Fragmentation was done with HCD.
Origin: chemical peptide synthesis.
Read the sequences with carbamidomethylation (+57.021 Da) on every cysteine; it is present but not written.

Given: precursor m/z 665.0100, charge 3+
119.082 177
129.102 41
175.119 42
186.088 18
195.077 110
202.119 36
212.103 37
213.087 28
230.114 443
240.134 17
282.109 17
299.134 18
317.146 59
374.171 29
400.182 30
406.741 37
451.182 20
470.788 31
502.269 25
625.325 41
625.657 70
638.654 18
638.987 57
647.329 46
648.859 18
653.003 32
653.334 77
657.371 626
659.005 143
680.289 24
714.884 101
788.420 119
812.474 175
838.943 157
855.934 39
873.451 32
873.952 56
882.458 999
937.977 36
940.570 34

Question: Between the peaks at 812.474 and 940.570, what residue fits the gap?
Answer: The residue matching the gap of 128.096 is lysine (K), residue mass 128.095.

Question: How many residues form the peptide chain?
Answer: It contains 17 residues.

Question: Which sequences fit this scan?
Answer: TQSTFDPFEKPANQVKR
Confidence in the match: secure

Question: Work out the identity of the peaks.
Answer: [(882.458, "y15++"), (657.371, "y11++"), (230.114, "b2+"), (812.474, "y7+"), (838.943, "y14++"), (659.005, "precursor-H2O+++"), (788.420, "y13++"), (714.884, "y12++"), (317.146, "b3+"), (873.952, "y15-NH3++"), (175.119, "y1+"), (406.741, "y7++"), (212.103, "b2-H2O+"), (202.119, "a2+"), (937.977, "y16-NH3++"), (940.570, "y8+"), (873.451, "y15-H2O++"), (470.788, "y8++"), (400.182, "b4-H2O+"), (374.171, "int(PFE)"), (213.087, "b2-NH3+"), (502.269, "int(PFEK)"), (680.289, "b6+"), (451.182, "int(STFD)"), (186.088, "int(AN)"), (648.859, "y11-NH3++"), (299.134, "b3-H2O+")]

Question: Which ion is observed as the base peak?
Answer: At m/z 882.458: y15++, corresponding to the last 15 residues (STFDPFEKPANQVKR), charge 2+.

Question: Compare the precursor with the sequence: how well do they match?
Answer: The error is +0.8 ppm, given a calculated m/z of 665.0094.

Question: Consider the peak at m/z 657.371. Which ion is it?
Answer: The peak at m/z 657.371 is the ion y11++, which here means the last 11 residues (PFEKPANQVKR), charge 2+.

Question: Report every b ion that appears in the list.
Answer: b2, b3 and b6.